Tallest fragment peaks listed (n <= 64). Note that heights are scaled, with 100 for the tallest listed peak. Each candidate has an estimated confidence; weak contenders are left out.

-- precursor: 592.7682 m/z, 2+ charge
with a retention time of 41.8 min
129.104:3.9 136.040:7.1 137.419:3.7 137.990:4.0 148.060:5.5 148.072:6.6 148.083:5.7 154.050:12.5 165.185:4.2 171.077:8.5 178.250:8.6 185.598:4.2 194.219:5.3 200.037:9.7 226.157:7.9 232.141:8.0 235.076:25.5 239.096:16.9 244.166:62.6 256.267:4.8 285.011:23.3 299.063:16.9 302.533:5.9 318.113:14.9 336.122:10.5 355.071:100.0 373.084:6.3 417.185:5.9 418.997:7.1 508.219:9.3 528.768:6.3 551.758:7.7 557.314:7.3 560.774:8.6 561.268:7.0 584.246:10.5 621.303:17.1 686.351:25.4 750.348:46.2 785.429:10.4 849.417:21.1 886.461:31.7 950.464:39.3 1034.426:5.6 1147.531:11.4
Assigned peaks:
- 232.141: y2
- 508.219: y4
- 621.303: y5
- 750.348: y6
- 849.417: y7
- 950.464: y8
- 235.076: b2
- 336.122: b3
- 686.351: y6-CH4SO
- 886.461: y8-CH4SO
- 171.077: b2-CH4SO
- 318.113: b3-H2O
- 417.185: b4-H2O
- 560.774: precursor-CH4SO 2+
Sequence: SM[Oxidation]TVEIM[Oxidation]EGR (99%)
Molecular formula: C46H81N13O19S2
Precursor mass error: +0.5 ppm
Matched intensity: 41%
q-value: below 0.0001
Species: Caenorhabditis elegans

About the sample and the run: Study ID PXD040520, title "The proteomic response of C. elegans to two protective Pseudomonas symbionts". The origin of the sample is Caenorhabditis elegans. Sample details: material: whole body; genotype: wild type; treatment: Escherichia coli OP50 (control); time: 12 h post L4 (young adult); medium: peptone-free medium plates. Proteins were digested with trypsin. Tandem mass spectra were obtained on Orbitrap Fusion Lumos by means of HCD fragmentation.